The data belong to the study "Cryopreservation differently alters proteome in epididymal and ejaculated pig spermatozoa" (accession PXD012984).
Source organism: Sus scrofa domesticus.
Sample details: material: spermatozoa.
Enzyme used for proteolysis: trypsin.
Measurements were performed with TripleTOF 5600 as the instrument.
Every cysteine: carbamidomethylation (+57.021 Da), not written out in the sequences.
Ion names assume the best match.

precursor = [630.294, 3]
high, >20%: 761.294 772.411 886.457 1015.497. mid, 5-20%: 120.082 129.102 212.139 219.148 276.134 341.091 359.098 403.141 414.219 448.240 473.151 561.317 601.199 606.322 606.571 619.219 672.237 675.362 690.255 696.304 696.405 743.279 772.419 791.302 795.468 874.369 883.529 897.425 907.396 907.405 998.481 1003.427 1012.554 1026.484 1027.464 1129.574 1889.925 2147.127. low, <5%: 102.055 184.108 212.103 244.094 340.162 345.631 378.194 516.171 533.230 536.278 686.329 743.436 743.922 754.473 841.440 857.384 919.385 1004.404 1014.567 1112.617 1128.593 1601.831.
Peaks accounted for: 102.055 = a1+; 184.108 = int NP-CO; 212.103 = int NP; 244.094 = int EN; 359.098 = b3-H2O+; 378.194 = y6-NH3++; 403.141 = int CGGQ; 448.240 = y3+; 473.151 = b5-H2O+; 561.317 = y4+; 601.199 = b6-H2O+; 619.219 = b6+; 672.237 = b7-H2O+; 675.362 = y5+; 690.255 = b7+; 743.279 = b8-H2O+; 761.294 = b8+; 772.411 = y6+; 874.369 = b9+; 886.457 = y7+; 998.481 = y8-NH3+; 1003.427 = b10+; 1015.497 = y8+; 1128.593 = y9+
Suggested sequence: ESCGGQAAIENPNLCLR (0.99)
Mods: only the fixed ones
Calculated monoisotopic mass: 1887.8567 Da
Backbone bonds with an ion: 9 of 16
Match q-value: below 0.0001
Precursor neutral mass: 1887.860 Da